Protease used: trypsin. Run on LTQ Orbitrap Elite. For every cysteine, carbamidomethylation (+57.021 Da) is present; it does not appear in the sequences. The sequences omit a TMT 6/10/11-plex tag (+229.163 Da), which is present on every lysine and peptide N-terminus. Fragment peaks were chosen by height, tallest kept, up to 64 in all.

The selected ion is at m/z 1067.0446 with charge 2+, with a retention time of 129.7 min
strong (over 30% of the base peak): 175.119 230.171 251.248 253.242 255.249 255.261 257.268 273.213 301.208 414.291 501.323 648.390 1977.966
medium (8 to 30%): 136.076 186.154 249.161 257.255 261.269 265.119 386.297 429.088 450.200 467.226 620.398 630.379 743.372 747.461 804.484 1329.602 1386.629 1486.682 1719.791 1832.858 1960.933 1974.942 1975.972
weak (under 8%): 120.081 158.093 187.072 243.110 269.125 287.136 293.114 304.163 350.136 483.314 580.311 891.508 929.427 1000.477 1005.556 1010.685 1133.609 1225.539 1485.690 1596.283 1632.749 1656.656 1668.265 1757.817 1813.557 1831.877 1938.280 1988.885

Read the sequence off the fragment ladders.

Since the precursor at m/z 1067.0446 has charge 2+, its neutral mass is 2132.075 Da.

y series, read from the C-terminus, beginning at water plus a proton (19.018):
y1 175.119: +156.101 = R
y2 304.163: +129.044 = E
y3 467.226: +163.063 = Y
y4 580.311: +113.085 = L/I
y5 743.372: +163.061 = Y
y7 929.427: +186.055 = perhaps A + D, or E + G (order unknown)
y8 1000.477: +71.050 = A
y 1329.602: +329.125 = an open gap
y 1386.629: +57.027 = G
y 1485.690: +99.061 = V
y 1632.749: +147.059 = F
y 1719.791: +87.042 = S
y 1832.858: +113.067 = L/I
MH+ exceeds the last y ion by 300.22, corresponding to A with the terminal +229.16

The b series goes from the N-terminus, and its starting value is a proton (1.007):
b1 301.208: +300.201 = A with the terminal +229.16
b2 414.291: +113.083 = L/I
b3 501.323: +87.032 = S
b4 648.390: +147.067 = F
b5 747.461: +99.071 = V
b6 804.484: +57.023 = G
b7 891.508: +87.024 = S
b8 1005.556: +114.048 = N
b9 1133.609: +128.053 = Q

Reading, N- to C-terminus: ALSFVGSNQA<186.055>YLYER (unresolved stretches are given as masses). Leu and Ile weigh the same, so both are written L.

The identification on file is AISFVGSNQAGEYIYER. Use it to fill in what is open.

186.055 Da is GE, whose residues add up to 186.064.
The whole peptide comes to 2132.074 Da, against 2132.075 measured.

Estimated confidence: 99%
Labelled peaks:
175.119 y1
304.163 y2
467.226 y3
580.311 y4
743.372 y5
929.427 y7
1000.477 y8
1329.602 y11
1386.629 y12
1485.690 y13
1632.749 y14
1719.791 y15
1832.858 y16
301.208 b1
414.291 b2
501.323 b3
648.390 b4
747.461 b5
804.484 b6
891.508 b7
1005.556 b8
1133.609 b9
158.093 y1-NH3
287.136 y2-NH3
450.200 y3-NH3
1225.539 y10-NH3
483.314 b3-H2O
630.379 b4-H2O
273.213 a1
386.297 a2
620.398 a4
187.072 int GE
243.110 int NQ
265.119 int EY-CO
293.114 int EY
350.136 int GEY
120.081 imm. F
136.076 imm. Y
230.171 tag ion